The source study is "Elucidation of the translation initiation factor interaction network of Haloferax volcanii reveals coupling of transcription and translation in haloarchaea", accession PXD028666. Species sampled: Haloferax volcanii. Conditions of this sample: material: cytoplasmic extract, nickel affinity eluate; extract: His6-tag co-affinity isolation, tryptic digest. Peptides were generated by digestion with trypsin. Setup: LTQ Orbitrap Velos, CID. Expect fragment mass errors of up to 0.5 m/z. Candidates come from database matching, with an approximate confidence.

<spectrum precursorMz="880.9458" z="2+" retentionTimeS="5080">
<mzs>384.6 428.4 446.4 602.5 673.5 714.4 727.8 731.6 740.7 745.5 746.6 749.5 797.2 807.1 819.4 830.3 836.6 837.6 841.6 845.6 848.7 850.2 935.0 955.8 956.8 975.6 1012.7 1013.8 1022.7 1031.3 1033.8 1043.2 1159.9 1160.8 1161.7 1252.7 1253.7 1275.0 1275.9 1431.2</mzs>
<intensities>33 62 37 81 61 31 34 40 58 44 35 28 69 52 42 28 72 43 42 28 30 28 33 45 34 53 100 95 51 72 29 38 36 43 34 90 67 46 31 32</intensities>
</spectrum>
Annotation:
ion	m/z
y4	428.4
y7 +SET	745.5
y9 +PL	955.8
y10 +G	1012.7
y11 +F	1159.9
y12 +D	1275.0
b6	602.5
b7 +F	749.5
b7-H2O	731.6
y9 M+1	956.8
y12 M+1	1275.9
Ranked matches:
* ISNATDFGPLSETPGVR - 0.90
Chemical formula: C76H121N21O27
Error: +1.7 ppm
Intensity explained: 29%
Bonds covered: 6 of 16
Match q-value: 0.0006
From protein: Probable cobyric acid synthase (cobQ, A0A8T5D1V9)
Position in protein: 277-293
Protein's organism: Haloferax volcanii
Neutral mass: 1759.877 Da
Stretches of unproven order: I1-T5, P9-L10, S11-T13, P14-R17